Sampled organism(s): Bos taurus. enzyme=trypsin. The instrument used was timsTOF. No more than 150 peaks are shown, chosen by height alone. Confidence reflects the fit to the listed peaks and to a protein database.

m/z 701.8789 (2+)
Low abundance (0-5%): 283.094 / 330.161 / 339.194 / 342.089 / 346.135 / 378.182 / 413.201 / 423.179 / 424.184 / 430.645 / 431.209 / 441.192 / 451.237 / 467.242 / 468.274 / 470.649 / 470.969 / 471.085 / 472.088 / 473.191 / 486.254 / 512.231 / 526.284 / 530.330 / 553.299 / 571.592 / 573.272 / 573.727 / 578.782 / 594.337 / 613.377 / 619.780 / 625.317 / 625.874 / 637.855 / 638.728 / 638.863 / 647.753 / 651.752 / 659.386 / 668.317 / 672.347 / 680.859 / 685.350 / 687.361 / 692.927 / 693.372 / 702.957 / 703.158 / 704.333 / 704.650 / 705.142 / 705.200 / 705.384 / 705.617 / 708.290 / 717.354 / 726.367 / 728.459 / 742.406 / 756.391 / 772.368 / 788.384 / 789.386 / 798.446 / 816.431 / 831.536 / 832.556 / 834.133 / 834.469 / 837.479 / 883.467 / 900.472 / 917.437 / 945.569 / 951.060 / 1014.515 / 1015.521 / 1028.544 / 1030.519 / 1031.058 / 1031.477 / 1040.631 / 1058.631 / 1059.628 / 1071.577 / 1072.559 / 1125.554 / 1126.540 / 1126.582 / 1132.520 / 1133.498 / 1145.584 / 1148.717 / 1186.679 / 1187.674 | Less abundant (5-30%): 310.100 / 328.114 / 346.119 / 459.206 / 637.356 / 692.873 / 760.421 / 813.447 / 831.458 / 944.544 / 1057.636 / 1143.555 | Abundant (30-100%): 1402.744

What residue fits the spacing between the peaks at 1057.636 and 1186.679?
The match is glutamate (E): gap 129.043, residue mass 129.043.

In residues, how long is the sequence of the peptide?
Number of residues: 12.

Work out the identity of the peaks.
659.386 is y5; 760.421 is y6 +T; 831.458 is y7 +A; 944.544 is y8 +L; 1057.636 is y9 +L; 1186.679 is y10 +E; 637.356 is y11++ +S; 346.119 is b3 +ESE; 459.206 is b4 +L; 900.472 is b8; 1028.544 is b9 +Q; 1143.555 is b10 +D; 486.254 is y4-NH3; 742.406 is y6-H2O; 813.447 is y7-H2O; 328.114 is b3-H2O; 441.192 is b4-H2O; 625.317 is b6-H2O; 726.367 is b7-H2O; 883.467 is b8-NH3; 1125.554 is b10-H2O; 1126.540 is b10-NH3; 431.209 is a4; 692.873 is parent-H2O++; 1402.744 is parent; 330.161 is internal-SEL; 637.855 is y11++ iso1; 693.372 is parent-H2O++ iso1; 1058.631 is y9 iso1; 1187.674 is y10 iso1

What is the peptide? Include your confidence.
ESELLATRQDLK
Probability: 99%

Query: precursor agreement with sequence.
The computed m/z is 701.8805; the error is therefore -2.2 ppm.

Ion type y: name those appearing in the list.
y5, y6, y7, y8, y9, y10 and y11.